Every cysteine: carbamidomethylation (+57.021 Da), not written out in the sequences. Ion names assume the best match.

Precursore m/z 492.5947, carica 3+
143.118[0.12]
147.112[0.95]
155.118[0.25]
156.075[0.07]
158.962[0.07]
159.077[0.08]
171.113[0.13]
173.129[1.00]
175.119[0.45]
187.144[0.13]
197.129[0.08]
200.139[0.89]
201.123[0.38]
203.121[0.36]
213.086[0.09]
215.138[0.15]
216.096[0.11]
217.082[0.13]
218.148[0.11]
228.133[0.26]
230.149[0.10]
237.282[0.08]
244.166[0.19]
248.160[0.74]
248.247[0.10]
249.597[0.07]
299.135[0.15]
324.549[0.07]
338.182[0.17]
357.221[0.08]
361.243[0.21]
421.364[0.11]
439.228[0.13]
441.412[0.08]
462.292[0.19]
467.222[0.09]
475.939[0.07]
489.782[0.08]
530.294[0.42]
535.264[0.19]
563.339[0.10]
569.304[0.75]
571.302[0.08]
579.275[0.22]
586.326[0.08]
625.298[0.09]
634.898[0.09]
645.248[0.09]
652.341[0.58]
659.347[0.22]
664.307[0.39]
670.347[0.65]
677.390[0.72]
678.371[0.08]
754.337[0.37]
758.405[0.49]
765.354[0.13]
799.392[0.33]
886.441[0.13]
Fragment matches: 147.112 y1 +K; 248.160 y2 +T; 361.243 y3 +I; 462.292 y4 +T; 563.339 y5 +T; 201.123 b2 +SL; 357.221 b3 +R; 569.304 b5 +PD; 670.347 b6 +T; 799.392 b7 +E; 230.149 y2-H2O; 652.341 b6-H2O; 173.129 a2; 187.144 int. TI-CO; 197.129 int. TI-H2O; 213.086 int. PD; 215.138 int. TI; 216.096 int. NT; 217.082 int. DT
First choice: SLRPDTENTTITK (prob. 0.99)
Monoisotopic mass: 1474.7627 Da; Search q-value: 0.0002; Protein: Peptidase M24 domain-containing protein (CELE_W08E12.7, Q9N5B3); Residues: 167-179; Order not fixed by the main ion series: S1-L2, P4-D5

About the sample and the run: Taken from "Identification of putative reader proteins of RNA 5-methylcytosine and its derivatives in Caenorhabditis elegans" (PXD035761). The sample comes from Caenorhabditis elegans. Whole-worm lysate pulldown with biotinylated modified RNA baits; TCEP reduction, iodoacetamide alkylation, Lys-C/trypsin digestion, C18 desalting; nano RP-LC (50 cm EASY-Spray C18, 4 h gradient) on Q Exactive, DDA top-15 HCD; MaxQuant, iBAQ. Recorded for this sample: material: whole worm lysate, RNA bait pulldown; time: gravid adult; medium: NGM plates with E. coli HB101. The digestion used trypsin. Tandem mass spectra were obtained on Q Exactive. Note that fragments of known charge are reported as if singly charged.